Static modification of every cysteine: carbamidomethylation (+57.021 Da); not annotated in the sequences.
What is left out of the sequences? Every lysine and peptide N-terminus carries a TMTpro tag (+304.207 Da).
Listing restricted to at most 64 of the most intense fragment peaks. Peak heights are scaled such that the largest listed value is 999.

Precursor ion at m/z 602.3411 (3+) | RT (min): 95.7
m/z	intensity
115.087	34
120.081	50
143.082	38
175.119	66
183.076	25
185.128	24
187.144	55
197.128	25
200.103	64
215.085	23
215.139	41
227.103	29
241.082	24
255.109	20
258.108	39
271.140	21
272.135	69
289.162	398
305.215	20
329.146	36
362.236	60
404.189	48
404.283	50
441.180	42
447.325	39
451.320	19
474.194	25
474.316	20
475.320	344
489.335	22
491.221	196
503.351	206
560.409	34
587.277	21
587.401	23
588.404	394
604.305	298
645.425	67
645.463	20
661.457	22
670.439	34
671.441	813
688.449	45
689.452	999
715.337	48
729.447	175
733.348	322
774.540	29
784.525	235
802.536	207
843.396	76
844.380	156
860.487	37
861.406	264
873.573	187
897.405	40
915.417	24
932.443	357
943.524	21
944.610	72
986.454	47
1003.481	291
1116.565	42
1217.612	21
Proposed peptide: GLITIAAQELSDNR
Estimated confidence: 0.99
Could also be: none found
Elemental formula: C71[13C]7H134N20[15N]2O26 | Mass error: -0.0 ppm | Share of listed intensity explained: 87% | Bond coverage: 13 of 13 | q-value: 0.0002 | Observed mass: 1804.001 Da | Residues the ladder does not order: none
Explained peaks:
115.087	34	int. AA-CO
120.081	50	?
143.082	38	int. AA
175.119	66	y1
183.076	25	?
185.128	24	int. IA
187.144	55	int. IT-CO
197.128	25	int. IT-H2O
200.103	64	int. AQ
215.085	23	?
215.139	41	int. IT
227.103	29	?
241.082	24	?
255.109	20	?
258.108	39	int. QE
271.140	21	int. AAQ
272.135	69	y2-NH3
289.162	398	y2
305.215	20	tag ion
329.146	36	int. AQE
362.236	60	b1
404.189	48	y3
404.283	50	?
441.180	42	?
447.325	39	a2
451.320	19	?
474.194	25	y4-NH3
474.316	20	?
475.320	344	b2
489.335	22	?
491.221	196	y4
503.351	206	?
560.409	34	a3
587.277	21	y5-NH3
587.401	23	?
588.404	394	b3
604.305	298	y5
645.425	67	?
645.463	20	?
661.457	22	a4
670.439	34	?
671.441	813	b4-H2O
688.449	45	?
689.452	999	b4
715.337	48	y6-H2O
729.447	175	?
733.348	322	y6
774.540	29	a5
784.525	235	b5-H2O
802.536	207	b5
843.396	76	y7-H2O
844.380	156	y7-NH3
860.487	37	?
861.406	264	y7
873.573	187	b6
897.405	40	?
915.417	24	y8-NH3
932.443	357	y8
943.524	21	?
944.610	72	b7
986.454	47	y9-NH3
1003.481	291	y9
1116.565	42	y10
1217.612	21	y11

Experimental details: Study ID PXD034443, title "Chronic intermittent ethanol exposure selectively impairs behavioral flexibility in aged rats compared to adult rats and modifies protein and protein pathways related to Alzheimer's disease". Sample: Rattus norvegicus. Digestion enzyme: trypsin. The mass spectrometer used for acquisition was Q Exactive HF.